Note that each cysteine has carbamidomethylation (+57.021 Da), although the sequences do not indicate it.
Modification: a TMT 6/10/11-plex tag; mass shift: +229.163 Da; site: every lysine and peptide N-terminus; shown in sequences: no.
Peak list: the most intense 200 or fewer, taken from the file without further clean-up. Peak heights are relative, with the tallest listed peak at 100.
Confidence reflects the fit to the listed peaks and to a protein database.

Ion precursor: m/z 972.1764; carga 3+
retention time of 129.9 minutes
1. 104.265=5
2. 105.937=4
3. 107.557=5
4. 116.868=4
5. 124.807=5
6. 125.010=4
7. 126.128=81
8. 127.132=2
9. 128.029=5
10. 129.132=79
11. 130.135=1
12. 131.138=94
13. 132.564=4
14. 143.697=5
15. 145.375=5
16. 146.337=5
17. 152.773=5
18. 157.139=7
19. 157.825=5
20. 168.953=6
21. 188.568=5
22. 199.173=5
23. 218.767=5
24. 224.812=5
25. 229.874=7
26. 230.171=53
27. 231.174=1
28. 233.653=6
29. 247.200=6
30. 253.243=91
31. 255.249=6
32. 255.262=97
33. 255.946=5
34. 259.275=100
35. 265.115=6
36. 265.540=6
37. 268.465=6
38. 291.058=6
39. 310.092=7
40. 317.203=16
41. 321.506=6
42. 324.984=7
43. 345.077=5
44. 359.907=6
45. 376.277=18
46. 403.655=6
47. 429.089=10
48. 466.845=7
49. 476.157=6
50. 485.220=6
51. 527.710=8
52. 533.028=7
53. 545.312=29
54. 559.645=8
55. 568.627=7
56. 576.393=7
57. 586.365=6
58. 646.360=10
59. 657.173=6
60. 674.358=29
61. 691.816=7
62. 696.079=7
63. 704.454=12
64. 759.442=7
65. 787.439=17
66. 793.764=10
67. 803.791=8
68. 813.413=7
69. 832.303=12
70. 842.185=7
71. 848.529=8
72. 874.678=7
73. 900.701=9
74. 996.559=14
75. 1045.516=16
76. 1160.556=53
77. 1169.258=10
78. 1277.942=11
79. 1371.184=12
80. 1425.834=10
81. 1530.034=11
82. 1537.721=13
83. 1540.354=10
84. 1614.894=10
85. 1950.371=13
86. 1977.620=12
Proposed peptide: SLDEIEEDQSEGKYEQSLK
Estimated probability: 0.99
Alternatives: none
Modifications: only the fixed ones; Formula: C117[13C]12H207N26[15N]3O46; Calculated mass: 2913.5064 Da; Error: +0.3 ppm; Backbone bonds with an ion: 9 of 18; Precursor neutral mass: 2913.507 Da; Order not shown by the fragments: L2-D3, E6-D8, Q9-K13, Y14-E15, S17-L18
Fragment assignments: 126.128 reporter ion | 127.132 reporter ion | 129.132 reporter ion | 130.135 reporter ion | 131.138 reporter ion | 230.171 intact tag | 231.174 intact tag isotope | 317.203 b1 | 376.277 y1 | 545.312 b3 | 576.393 y3 | 646.360 a4 | 674.358 b4 | 704.454 y4 | 759.442 a5 | 787.439 b5 | 996.559 y6 | 1160.556 b8

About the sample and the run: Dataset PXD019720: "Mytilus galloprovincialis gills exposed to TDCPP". The biological source of the sample is Mytilus galloprovincialis. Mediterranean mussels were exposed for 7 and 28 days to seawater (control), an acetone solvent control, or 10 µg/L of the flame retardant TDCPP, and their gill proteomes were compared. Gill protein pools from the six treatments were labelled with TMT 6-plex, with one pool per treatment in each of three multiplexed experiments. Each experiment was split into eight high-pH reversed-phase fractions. Gill proteins extracted in urea/thiourea/CHAPS, pooled (4 gills), acetone-precipitated, reduced, alkylated, trypsin-digested, TMT6plex-labelled, high-pH reversed-phase fractionated (8 fractions); nanoLC-MS/MS on an LTQ Orbitrap Elite. Experimental condition: run type: fraction series; material: gills; mixed conditions: control, solvent control (acetone) and TDCPP 10 µg/L at 7 and 28 days; extract: high pH reversed-phase peptide fraction; fraction: fraction 2. Digested with trypsin. These spectra were measured on LTQ Orbitrap Elite.